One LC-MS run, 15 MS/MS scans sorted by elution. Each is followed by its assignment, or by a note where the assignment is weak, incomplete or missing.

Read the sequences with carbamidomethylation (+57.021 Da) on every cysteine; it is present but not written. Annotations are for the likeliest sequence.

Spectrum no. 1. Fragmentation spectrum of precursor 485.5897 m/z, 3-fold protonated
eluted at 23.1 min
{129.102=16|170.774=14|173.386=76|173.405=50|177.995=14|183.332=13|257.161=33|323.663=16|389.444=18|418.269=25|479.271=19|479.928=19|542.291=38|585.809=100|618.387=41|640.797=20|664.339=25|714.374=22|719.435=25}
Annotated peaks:
mz,ion
714.374,y6
542.291,y10++
585.809,y11++
Rank 1: GGGLSGAQIHAM[Oxidation]ALR (low)

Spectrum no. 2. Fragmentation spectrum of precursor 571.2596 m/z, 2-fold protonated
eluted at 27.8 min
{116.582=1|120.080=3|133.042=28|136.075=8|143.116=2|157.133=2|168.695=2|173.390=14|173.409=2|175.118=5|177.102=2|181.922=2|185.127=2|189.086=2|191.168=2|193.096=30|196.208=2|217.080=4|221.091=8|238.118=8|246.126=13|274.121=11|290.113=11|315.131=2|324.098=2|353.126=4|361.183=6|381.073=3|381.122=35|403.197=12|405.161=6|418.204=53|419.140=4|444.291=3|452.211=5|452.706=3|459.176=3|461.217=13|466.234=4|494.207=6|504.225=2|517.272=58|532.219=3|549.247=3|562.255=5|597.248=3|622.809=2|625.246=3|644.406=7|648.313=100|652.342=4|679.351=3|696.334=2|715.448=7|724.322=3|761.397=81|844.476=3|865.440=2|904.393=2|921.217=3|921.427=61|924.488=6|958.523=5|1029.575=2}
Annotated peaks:
mz,ion
175.118,y1
361.183,y3
418.204,y4
517.272,y5
648.313,y6
761.397,y7
921.427,y8
461.217,y8++
221.091,b2
381.122,b3
494.207,b4
625.246,b5
904.393,y8-NH3
452.211,y8-H2O++
452.706,y8-NH3++
193.096,a2
353.126,a3
597.248,a5
562.255,p-H2O++
246.126,int(CL-CO)
274.121,int(CL)
324.098,int(YC)
405.161,int(CLM)
133.042,Imm-C(cam)
136.075,Imm-Y
Rank 1: GYCLMVGGER (very high)

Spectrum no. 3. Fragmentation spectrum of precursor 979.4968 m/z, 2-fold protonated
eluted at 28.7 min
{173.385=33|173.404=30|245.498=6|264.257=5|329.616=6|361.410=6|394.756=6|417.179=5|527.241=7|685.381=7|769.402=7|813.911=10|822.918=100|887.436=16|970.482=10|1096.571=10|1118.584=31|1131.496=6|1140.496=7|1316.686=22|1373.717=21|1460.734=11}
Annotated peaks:
mz,ion
1118.584,y11
1316.686,y13
1373.717,y14
1460.734,y15
822.918,y17++
887.436,y18++
813.911,y17-H2O++
970.482,p-H2O++
Rank 1: LAEPSSGPTPNSPAFTVSAK (high)

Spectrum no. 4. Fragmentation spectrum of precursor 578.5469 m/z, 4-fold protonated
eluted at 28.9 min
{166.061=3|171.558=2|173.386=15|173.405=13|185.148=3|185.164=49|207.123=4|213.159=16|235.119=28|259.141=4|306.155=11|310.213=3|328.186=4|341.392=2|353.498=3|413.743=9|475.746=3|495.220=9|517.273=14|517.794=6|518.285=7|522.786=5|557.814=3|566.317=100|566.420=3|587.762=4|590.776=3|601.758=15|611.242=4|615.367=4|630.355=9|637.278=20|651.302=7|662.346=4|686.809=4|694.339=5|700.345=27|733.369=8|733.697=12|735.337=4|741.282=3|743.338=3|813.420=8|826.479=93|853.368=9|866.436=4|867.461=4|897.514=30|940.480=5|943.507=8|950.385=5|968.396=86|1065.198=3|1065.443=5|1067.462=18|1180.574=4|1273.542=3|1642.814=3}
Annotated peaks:
mz,ion
517.273,y5
259.141,y5++
630.355,y6
826.479,y8
413.743,y8++
897.514,y9
517.794,y10++
566.317,y11++
813.420,y15++
700.345,y20+++
733.369,y21+++
213.159,b2
328.186,b3
590.776,b11++
940.480,y18-NH3++
185.164,a2
207.123,int(PH-CO)
235.119,int(PH)
306.155,int(PHA)
310.213,int(PVL)
495.220,int(HELD)
733.697,y21+++ M+1
Rank 1: LVDSDGVHELDPHAPVLPTGSR (high)

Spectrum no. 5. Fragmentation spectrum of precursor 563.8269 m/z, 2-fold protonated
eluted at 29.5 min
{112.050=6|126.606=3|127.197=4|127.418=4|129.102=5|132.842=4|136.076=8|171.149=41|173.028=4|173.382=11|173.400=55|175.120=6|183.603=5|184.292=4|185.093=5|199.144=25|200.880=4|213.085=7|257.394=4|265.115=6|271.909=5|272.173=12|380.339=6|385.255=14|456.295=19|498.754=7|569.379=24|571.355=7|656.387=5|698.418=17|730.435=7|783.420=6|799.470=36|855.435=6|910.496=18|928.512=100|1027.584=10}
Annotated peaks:
mz,ion
175.120,y1
272.173,y2
385.255,y3
456.295,y4
569.379,y5
698.418,y6
799.470,y7
928.512,y8
1027.584,y9
199.144,b2
910.496,y8-H2O
171.149,a2
Rank 1: VVETELALPR (very high)

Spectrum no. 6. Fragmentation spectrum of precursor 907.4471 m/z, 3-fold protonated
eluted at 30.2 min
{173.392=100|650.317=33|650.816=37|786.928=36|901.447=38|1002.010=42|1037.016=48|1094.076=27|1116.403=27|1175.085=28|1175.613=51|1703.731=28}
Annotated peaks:
mz,ion
901.447,y17++
1037.016,y20++
1175.085,y22++
Rank 1: NQEYLASLGANPIDHSVDHQEALAK (low)

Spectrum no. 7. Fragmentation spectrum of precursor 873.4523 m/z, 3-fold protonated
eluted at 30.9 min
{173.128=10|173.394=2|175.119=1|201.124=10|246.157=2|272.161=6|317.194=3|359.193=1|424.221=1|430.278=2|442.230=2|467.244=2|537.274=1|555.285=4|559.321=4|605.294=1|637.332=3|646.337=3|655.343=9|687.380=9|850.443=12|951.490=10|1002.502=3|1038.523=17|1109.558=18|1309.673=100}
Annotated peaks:
mz,ion
655.343,y11++
1309.673,b14
646.337,y11-H2O++
173.128,int(SI-CO)
201.124,int(SI)
272.161,int(ASI)
Rank 1: GPGGASIYAIPDLPRDQISTEGYLK (low)

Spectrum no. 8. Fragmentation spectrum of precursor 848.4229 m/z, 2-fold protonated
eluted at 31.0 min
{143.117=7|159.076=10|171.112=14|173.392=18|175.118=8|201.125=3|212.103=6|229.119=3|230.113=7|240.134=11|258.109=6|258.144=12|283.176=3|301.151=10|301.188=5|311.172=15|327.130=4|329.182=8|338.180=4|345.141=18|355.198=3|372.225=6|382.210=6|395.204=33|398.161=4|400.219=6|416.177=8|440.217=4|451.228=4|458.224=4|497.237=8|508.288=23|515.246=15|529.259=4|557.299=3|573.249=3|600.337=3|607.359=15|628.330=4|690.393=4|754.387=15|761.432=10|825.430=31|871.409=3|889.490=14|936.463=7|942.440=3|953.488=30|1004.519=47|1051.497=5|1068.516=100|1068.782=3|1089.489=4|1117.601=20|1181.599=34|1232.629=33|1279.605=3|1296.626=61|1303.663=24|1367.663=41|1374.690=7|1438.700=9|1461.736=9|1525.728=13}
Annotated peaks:
mz,ion
175.118,y1
338.180,y2
395.204,y3
508.288,y4
607.359,y5
754.387,y6
825.430,y7
953.488,y8
1068.516,y9
1181.599,y10
1296.626,y11
1367.663,y12
1438.700,y13
1525.728,y14
171.112,b2
258.144,b3
329.182,b4
400.219,b5
515.246,b6
628.330,b7
871.409,b9
1089.489,b11
690.393,y6-CH4SO
761.432,y7-CH4SO
889.490,y8-CH4SO
936.463,y8-NH3
1004.519,y9-CH4SO
1051.497,y9-NH3
1117.601,y10-CH4SO
1232.629,y11-CH4SO
1279.605,y11-NH3
1303.663,y12-CH4SO
1461.736,y14-CH4SO
240.134,b3-H2O
311.172,b4-H2O
382.210,b5-H2O
497.237,b6-H2O
143.117,a2
301.188,a4
372.225,a5
600.337,a7
159.076,int(AS)
201.125,int(DI-CO)
212.103,int(ASA-H2O)
229.119,int(DI)
230.113,int(ASA)
258.109,int(AAD)
301.151,int(ASAA)
345.141,int(SAAD)
Rank 1: VASAADIDQAM[Oxidation]VLGYR (very high)

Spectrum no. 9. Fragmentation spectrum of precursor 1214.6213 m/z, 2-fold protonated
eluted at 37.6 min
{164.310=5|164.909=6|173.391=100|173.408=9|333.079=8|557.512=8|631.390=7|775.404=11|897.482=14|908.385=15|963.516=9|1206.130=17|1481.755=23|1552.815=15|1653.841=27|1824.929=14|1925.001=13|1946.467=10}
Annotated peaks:
mz,ion
631.390,y5
897.482,y7
1481.755,y13
1552.815,y14
1653.841,y15
1925.001,y18
775.404,b8
1206.130,p-NH3++
Rank 1: SPYGVTGITAGEVEAVHEITLER (high)

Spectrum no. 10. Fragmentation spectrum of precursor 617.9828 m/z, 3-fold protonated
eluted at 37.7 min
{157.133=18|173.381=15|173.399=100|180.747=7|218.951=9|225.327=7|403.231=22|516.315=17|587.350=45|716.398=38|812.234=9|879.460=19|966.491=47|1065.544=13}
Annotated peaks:
mz,ion
403.231,y3
516.315,y4
587.350,y5
716.398,y6
879.460,y7
966.491,y8
157.133,a2
Rank 1: ALLDDASTVSYEAIVER (high)

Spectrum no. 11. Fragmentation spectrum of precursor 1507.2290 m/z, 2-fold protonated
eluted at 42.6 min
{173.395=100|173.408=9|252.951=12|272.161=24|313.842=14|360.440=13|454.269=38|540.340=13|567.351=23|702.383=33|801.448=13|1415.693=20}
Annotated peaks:
mz,ion
702.383,y6
801.448,y7
1415.693,y13
272.161,b3
454.269,b5-H2O
567.351,b6-H2O
Rank 1: TVALSIVDPSSYSDYAADDEIVAQDLQK (low)

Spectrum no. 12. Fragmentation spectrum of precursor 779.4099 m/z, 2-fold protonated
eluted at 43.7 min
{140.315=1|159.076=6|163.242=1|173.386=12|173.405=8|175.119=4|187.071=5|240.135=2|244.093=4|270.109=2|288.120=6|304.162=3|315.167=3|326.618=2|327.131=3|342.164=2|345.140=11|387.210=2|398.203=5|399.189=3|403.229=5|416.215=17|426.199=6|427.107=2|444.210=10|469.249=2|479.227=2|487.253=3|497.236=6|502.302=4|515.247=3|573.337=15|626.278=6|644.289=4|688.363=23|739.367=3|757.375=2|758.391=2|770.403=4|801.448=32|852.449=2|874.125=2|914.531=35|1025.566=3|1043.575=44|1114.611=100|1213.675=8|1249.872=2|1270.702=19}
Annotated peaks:
mz,ion
175.119,y1
304.162,y2
403.229,y3
502.302,y4
573.337,y5
688.363,y6
801.448,y7
914.531,y8
1043.575,y9
1114.611,y10
1213.675,y11
1270.702,y12
159.076,b2
288.120,b3
345.140,b4
444.210,b5
515.247,b6
644.289,b7
757.375,b8
1025.566,y9-H2O
270.109,b3-H2O
327.131,b4-H2O
426.199,b5-H2O
497.236,b6-H2O
626.278,b7-H2O
739.367,b8-H2O
852.449,b9-H2O
416.215,a5
487.253,a6
770.403,p-H2O++
187.071,int(GE)
244.093,int(GEG)
Rank 1: TGEGVAELLDAVVER (very high)

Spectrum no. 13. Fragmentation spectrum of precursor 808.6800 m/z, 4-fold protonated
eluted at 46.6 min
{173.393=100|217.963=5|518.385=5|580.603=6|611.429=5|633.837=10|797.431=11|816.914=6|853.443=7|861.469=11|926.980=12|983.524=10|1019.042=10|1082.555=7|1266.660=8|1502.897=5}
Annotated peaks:
mz,ion
797.431,y14++
861.469,y15++
926.980,y16++
983.524,y17++
1019.042,y18++
1082.555,b10
1266.660,b12
Rank 1: LPSELQQQTGLAIMQGIWAAHQQILATER (low)

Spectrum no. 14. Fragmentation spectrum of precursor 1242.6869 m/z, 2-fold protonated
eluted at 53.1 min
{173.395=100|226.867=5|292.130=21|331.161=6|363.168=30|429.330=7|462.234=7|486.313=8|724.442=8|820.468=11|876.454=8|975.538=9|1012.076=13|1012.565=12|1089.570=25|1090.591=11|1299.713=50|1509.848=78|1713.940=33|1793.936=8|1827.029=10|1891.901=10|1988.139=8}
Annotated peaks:
mz,ion
820.468,y7
1089.570,y10
1299.713,y12
1509.848,y14
1713.940,y16
1827.029,y17
1012.076,y19++
292.130,b2
363.168,b3
462.234,b4
975.538,b9
Rank 1: YQAVPVLGFPIPLPGDAFQVLSR (high)

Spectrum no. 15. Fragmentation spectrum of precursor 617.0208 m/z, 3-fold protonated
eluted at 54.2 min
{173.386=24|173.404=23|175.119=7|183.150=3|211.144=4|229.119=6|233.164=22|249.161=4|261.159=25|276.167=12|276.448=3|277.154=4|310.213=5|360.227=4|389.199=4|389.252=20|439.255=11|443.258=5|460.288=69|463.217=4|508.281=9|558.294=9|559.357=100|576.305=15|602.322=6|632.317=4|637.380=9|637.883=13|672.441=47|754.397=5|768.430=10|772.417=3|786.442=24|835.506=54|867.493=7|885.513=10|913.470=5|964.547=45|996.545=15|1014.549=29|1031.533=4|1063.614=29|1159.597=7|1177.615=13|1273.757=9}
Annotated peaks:
mz,ion
175.119,y1
276.167,y2
389.252,y3
460.288,y4
559.357,y5
672.441,y6
835.506,y7
964.547,y8
1063.614,y9
1273.757,y11
637.380,y11++
261.159,b2
360.227,b3
576.305,b5
786.442,b7
885.513,b8
1014.549,b9
1177.615,b10
443.258,y4-NH3
558.294,b5-H2O
768.430,b7-H2O
867.493,b8-H2O
996.545,b9-H2O
1159.597,b10-H2O
233.164,a2
183.150,int(PI-CO)
211.144,int(PI)
229.119,int(VE)
249.161,int(YL-CO)
277.154,int(YL)
310.213,int(PIV)
439.255,int(EPIV)
463.217,int(FVSE)
602.322,int(PIVEY)
637.883,y11++ M+1
Rank 1: IFVSEPIVEYLVALTR (very high)

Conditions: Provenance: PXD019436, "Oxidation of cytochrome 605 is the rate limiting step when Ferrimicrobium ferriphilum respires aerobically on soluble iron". Biological source: Ferrimicrobium acidiphilum DSM 19497. The study asks which respiratory proteins let the acidophilic actinobacterium Ferrimicrobium acidiphilum oxidise extracellular ferrous iron, combining in situ absorbance kinetics on intact cells with genomic and proteomic analysis. For the proteome, a single cell pellet was digested and fractionated offline into 12 fractions, each analysed by LC-MS/MS. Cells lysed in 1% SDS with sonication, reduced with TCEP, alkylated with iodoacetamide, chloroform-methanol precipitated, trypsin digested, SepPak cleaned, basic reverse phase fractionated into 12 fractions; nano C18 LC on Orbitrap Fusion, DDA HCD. Conditions of this sample: run type: fraction series; strain: DSM 19497; material: cells; fraction: basic reverse phase fraction 08. The sample was digested using trypsin. The peptide ions were fragmented by HCD; the mass spectrometer was Orbitrap Fusion.